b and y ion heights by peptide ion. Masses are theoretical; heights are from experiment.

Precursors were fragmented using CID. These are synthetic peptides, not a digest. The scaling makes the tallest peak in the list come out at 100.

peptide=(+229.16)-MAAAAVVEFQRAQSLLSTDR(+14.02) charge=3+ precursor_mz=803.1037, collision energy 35
1602.862; 1 b13+
1247.666; 7 b10+
1119.607; 14 b9+
1110.088; 100 b19++
1052.575; 2 b18++
1024.050; 63 y19++
1004.537; 15 y9+
1002.051; 11 b17++
988.532; 34 y18++
972.539; 37 b8+
958.535; 27 b16++
953.013; 26 y17++
933.500; 7 y8+
917.495; 18 y16++
901.993; 22 b15++
881.976; 10 y15++
845.451; 18 b14++
843.496; 23 b7+
832.442; 9 y14++
805.441; 13 y7+
801.935; 5 b13++
782.908; 11 y13++
744.428; 47 b6+
737.906; 3 b12++
718.409; 71 y6+
702.387; 15 b11++
645.359; 36 b5+
644.852; 4 y11++
605.325; 6 y5+
580.823; 2 y10++
574.322; 22 b4+
503.285; 17 b3+
502.772; 1 y9++
492.241; 5 y4+
467.254; 2 y8++
432.248; 15 b2+
405.209; 3 y3+
361.211; 15 b1+
304.162; 1 y2+

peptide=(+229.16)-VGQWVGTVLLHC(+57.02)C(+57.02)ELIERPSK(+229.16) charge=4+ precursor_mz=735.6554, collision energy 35
1360.746; 1 y9+
1282.772; 7 b10+
1169.688; 11 b9+
1120.608; 2 y17++
1112.576; 3 b17++
1071.672; 14 y7+
1056.604; 10 b8+
1048.055; 1 b16++
1042.563; 3 y15++
991.513; 9 b15++
958.588; 6 y6+
957.536; 9 b7+
942.505; 35 y13++
934.971; 8 b14++
885.963; 45 y12++
871.128; 5 y20+++
870.450; 3 b13++
856.488; 9 b6+
855.449; 9 b20+++
852.121; 1 y19+++
845.504; 3 y5+
829.421; 100 y11++
826.438; 3 b19+++
809.434; 3 y18+++
799.466; 11 b5+
794.087; 10 b18+++
790.434; 6 b12++
760.892; 62 y10++
747.408; 2 y17+++
716.462; 13 y4+
714.385; 37 y16+++
710.419; 12 b11++
700.398; 25 b4+
695.378; 5 y15+++
680.876; 19 y9++
661.695; 10 y14+++
628.673; 8 y13+++
600.861; 6 y8++
590.978; 9 y12+++
560.361; 10 y3+
553.283; 38 y11+++
536.340; 10 y7++
514.319; 8 b3+
507.597; 2 y10+++
463.308; 3 y2+
423.256; 1 y5++
386.260; 2 b2+
376.276; 12 y1+
358.734; 2 y4++
329.239; 2 b1+

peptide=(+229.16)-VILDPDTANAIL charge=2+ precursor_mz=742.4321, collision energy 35
1239.678; 100 b10+
1168.641; 17 b9+
1155.626; 17 y11+
1054.598; 50 b8+
983.561; 17 b7+
929.457; 33 y9+
882.513; 33 b6+
814.430; 33 y8+
670.434; 83 b4+
555.407; 50 b3+

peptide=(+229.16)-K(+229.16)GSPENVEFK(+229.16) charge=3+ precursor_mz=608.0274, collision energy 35
1299.731; 2 b8+
1235.647; 3 y9+
1178.625; 2 y8+
1170.688; 1 b7+
1091.593; 9 y7+
1071.620; 2 b6+
994.541; 1 y6+
957.577; 4 b5+
865.498; 18 y5+
751.455; 16 y4+
731.482; 9 b3+
723.903; 16 b9++
652.387; 50 y3+
650.369; 67 b8++
644.450; 5 b2+
618.327; 4 y9++
589.816; 9 y8++
587.428; 51 b1+
585.848; 100 b7++
546.300; 10 y7++
536.314; 96 b6++
523.344; 48 y2+
497.774; 7 y6++
479.292; 55 b5++
433.253; 3 y5++
414.771; 2 b4++
376.276; 24 y1+
366.244; 19 b3++
326.697; 1 y3++
322.728; 2 b2++
294.218; 3 b1++
188.642; 1 y1++

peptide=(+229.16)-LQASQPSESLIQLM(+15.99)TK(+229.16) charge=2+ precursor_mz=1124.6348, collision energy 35
1624.911; 18 b13+
1511.827; 18 b12+
1491.829; 64 y11+
1383.768; 27 b11+
1270.684; 18 b10+
1178.702; 9 y8+
1157.600; 9 b9+
1091.670; 18 y7+
1070.568; 27 b8+
978.586; 9 y6+
865.501; 18 y5+
757.441; 100 b5+
737.443; 9 y4+
629.382; 27 b4+
542.350; 18 b3+
477.323; 9 y2+
471.313; 27 b2+
376.276; 9 y1+